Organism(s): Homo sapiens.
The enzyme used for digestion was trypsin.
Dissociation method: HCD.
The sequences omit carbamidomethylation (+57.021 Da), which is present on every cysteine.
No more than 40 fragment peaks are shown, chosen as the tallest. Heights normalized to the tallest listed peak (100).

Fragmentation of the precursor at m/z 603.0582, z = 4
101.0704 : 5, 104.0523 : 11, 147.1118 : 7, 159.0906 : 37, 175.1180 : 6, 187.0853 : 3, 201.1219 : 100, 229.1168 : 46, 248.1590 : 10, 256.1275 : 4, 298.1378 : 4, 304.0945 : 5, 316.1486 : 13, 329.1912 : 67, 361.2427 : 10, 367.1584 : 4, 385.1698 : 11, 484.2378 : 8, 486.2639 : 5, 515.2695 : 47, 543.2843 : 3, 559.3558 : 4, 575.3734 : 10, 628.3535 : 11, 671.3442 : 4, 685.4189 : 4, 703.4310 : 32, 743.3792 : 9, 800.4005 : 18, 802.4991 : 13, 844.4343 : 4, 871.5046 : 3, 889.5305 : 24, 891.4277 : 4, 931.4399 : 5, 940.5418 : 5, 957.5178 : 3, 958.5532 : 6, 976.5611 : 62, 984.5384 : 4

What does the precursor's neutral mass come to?
The value is 2408.204 Da, the product of (m/z − 1.00728) and 4.

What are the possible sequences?
RETVGQSLLHQTQMGDIWPGR
How sure: confident, 99%

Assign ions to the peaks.
101.0704 (Imm-Q), 104.0523 (Imm-M), 159.0906 (Imm-W), 175.1180 (y1), 304.0945 (int MGD), 329.1912 (y3), 486.2639 (b4), 515.2695 (y4), 543.2843 (b5), 628.3535 (y5), 671.3442 (b6), 743.3792 (y6), 800.4005 (y7), 891.4277 (b16^2), 931.4399 (y8), 984.5384 (b9)

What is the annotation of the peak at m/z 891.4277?
The peak at m/z 891.4277 belongs to b16^2, i.e. the first 16 residues (RETVGQSLLHQTQMGD), charge 2+.

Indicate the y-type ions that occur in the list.
y1, y3, y4, y5, y6, y7 and y8.

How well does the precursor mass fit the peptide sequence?
Calculated m/z: 603.0578; error: +0.7 ppm.

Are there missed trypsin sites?
Yes, 1; the enzyme did not cut after R1.